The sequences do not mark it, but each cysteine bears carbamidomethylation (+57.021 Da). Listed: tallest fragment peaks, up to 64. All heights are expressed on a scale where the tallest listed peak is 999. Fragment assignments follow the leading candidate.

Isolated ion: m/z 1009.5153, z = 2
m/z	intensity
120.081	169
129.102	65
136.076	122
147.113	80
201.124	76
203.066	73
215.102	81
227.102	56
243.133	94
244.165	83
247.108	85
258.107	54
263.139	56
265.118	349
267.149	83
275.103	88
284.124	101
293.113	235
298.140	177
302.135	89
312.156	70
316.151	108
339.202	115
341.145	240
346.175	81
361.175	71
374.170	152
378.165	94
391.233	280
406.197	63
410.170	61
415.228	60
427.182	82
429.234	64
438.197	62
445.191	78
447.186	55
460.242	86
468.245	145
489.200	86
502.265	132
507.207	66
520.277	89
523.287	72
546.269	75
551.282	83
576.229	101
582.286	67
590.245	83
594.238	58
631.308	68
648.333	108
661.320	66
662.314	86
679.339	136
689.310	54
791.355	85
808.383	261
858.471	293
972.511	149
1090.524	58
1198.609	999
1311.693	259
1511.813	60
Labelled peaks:
147.113,y1
391.233,y3
520.277,y4
648.333,y5
858.471,y7
972.511,y8
551.282,y9(2+)
1198.609,y10
1311.693,y11
1511.813,y13
293.113,b2
507.207,b4
594.238,b5
129.102,y1-H2O
502.265,y4-H2O
631.308,y5-NH3
275.103,b2-H2O
374.170,b3-H2O
489.200,b4-H2O
576.229,b5-H2O
689.310,b6-H2O
265.118,a2
201.124,int SL
203.066,int DS
215.102,int VD
227.102,int PE
258.107,int QE
263.139,int YV
284.124,int VDS-H2O
298.140,int DSL-H2O
302.135,int VDS
316.151,int DSL
339.202,int PLQ
341.145,int PEN
378.165,int YVD
429.234,int DSLL
438.197,int PENP
468.245,int PLQE
679.339,int PENPLQ
120.081,imm. F
136.076,imm. Y
Ranking: {"EYVDSLLPENPLQEPFK": "probable"}
Mods: none | Elemental formula: C93H140N20O30 | Matched intensity: 75% | Backbone bonds with an ion: 12 of 16 | Precursor neutral mass: 2017.016 Da

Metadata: In terms of species, the sample is from Homo sapiens. Sample conditions: clinical group: histologically normal; time: fetal; material: liver; extract: basic reversed-phase peptide fractionation; method: basic reversed-phase fractionation, LTQ Orbitrap Elite; fraction: 12. Fragmentation | HCD.